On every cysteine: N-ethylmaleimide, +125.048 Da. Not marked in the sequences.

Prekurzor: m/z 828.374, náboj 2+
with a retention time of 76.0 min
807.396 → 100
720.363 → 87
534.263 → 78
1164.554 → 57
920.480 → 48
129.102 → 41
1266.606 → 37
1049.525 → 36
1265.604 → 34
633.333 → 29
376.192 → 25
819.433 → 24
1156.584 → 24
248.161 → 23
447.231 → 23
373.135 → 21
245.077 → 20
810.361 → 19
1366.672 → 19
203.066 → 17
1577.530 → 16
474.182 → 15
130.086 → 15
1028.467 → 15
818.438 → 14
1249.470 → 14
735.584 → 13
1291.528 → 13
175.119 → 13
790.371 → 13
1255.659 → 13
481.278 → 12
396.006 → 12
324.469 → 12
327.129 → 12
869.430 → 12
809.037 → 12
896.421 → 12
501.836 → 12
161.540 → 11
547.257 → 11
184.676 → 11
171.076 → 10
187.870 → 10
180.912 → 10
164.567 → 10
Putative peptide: SDSTTDELSSVSASNR (99%)
Formula: C63H106N20O32 | Explained intensity: 60% | Bonds covered: 12 of 15 | Measured neutral mass: 1654.733 Da
Marked peaks:
807.396 → 100 [y8]
720.363 → 87 [y7]
534.263 → 78 [y5]
1164.554 → 57 [y11]
920.480 → 48 [y9]
129.102 → 41 [none]
1266.606 → 37 [y12 iso1]
1049.525 → 36 [y10]
1265.604 → 34 [y12]
633.333 → 29 [y6]
376.192 → 25 [y3]
819.433 → 24 [none]
1156.584 → 24 [none]
248.161 → 23 [none]
447.231 → 23 [y4]
373.135 → 21 [b4-H2O]
245.077 → 20 [internal DE]
810.361 → 19 [none]
1366.672 → 19 [none]
203.066 → 17 [b2]
1577.530 → 16 [none]
474.182 → 15 [b5-H2O]
130.086 → 15 [none]
1028.467 → 15 [none]
818.438 → 14 [none]
1249.470 → 14 [none]
735.584 → 13 [none]
1291.528 → 13 [none]
175.119 → 13 [y1]
790.371 → 13 [y8-NH3]
1255.659 → 13 [none]
481.278 → 12 [none]
396.006 → 12 [none]
324.469 → 12 [none]
327.129 → 12 [none]
869.430 → 12 [none]
809.037 → 12 [none]
896.421 → 12 [none]
501.836 → 12 [none]
161.540 → 11 [none]
547.257 → 11 [none]
184.676 → 11 [none]
171.076 → 10 [none]
187.870 → 10 [none]
180.912 → 10 [none]
164.567 → 10 [none]

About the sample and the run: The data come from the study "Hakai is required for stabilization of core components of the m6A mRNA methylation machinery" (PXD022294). Species sampled: Drosophila melanogaster. S2R+ cells depleted by dsRNA over 6 days, MG132 for 6 h before RIPA lysis; SILAC heavy/light lysates mixed 1:1, in-gel trypsin digestion, C18 StageTips; LC-MS/MS on Q Exactive Plus, MaxQuant quantification. The sample: strain: S2R+; material: cells; genotype: control knockdown (lacZ dsRNA). The proteins were cleaved with trypsin. Mass spectrometer Q Exactive Plus, fragmentation HCD.